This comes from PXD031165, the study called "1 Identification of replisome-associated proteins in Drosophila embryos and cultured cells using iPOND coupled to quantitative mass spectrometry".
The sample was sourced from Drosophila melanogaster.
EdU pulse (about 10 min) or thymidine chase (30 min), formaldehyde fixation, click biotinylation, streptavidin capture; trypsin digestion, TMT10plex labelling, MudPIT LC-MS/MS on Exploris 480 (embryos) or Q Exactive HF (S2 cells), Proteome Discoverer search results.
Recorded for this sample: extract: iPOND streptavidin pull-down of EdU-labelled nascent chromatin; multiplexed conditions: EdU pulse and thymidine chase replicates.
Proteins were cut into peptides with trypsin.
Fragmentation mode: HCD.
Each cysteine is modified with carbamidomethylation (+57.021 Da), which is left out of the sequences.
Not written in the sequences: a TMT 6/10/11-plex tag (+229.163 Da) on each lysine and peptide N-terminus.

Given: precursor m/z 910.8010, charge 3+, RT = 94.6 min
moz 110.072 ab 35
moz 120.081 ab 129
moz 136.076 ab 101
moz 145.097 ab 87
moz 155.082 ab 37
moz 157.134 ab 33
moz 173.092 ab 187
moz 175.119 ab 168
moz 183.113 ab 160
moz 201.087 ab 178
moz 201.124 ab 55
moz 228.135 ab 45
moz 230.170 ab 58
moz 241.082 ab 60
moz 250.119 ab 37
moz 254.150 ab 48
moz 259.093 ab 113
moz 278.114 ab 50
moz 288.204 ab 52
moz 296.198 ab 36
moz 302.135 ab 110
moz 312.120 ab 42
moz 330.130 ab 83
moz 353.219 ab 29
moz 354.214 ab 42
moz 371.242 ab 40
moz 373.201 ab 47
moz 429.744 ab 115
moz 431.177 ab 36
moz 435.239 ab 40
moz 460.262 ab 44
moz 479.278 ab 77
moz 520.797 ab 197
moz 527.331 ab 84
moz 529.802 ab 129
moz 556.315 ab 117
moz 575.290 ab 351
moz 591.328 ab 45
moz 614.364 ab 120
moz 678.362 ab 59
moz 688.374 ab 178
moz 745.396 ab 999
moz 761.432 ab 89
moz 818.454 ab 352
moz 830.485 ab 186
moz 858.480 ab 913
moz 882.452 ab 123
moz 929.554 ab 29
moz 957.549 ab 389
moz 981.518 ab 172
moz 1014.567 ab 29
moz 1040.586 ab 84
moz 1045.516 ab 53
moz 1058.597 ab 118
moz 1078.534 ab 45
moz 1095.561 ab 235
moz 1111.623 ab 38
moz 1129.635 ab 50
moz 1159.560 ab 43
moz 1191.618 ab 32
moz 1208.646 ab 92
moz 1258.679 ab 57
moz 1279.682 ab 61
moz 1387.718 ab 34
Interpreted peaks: 175.119 -> y1, 288.204 -> y2, 435.239 -> y3, 591.328 -> y5, 678.362 -> y6, 882.452 -> y8, 1045.516 -> y9, 1159.560 -> y10, 460.262 -> b2, 575.290 -> b3, 688.374 -> b4, 745.396 -> b5, 858.480 -> b6, 957.549 -> b7, 1058.597 -> b8, 1129.635 -> b9, 1258.679 -> b10, 1387.718 -> b11, 371.242 -> y3-CH4SO, 527.331 -> y5-CH4SO, 614.364 -> y6-CH4SO, 761.432 -> y7-CH4SO, 818.454 -> y8-CH4SO, 981.518 -> y9-CH4SO, 1095.561 -> y10-CH4SO, 1208.646 -> y11-CH4SO, 1279.682 -> y12-CH4SO, 1040.586 -> b8-H2O, 1111.623 -> b9-H2O, 830.485 -> a6, 929.554 -> a7, 145.097 -> int TA-CO, 155.082 -> int TA-H2O, 173.092 -> int TA, 183.113 -> int VT-H2O, 201.087 -> int AE, 201.124 -> int VT, 228.135 -> int LN, 241.082 -> int EE-H2O, 250.119 -> int NY-CO, 259.093 -> int EE, 278.114 -> int NY, 302.135 -> int TAE, 312.120 -> int AEE-H2O, 330.130 -> int AEE, 431.177 -> int TAEE, 120.081 -> imm F, 136.076 -> imm Y, 230.170 -> intact tag
Candidate sequences:
  TEDIGIVTAEEALNYGFSGVM(ox)LR: almost certain, 99%
Calculated monoisotopic mass: 2729.3785 Da
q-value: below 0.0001
Precursor neutral mass: 2729.381 Da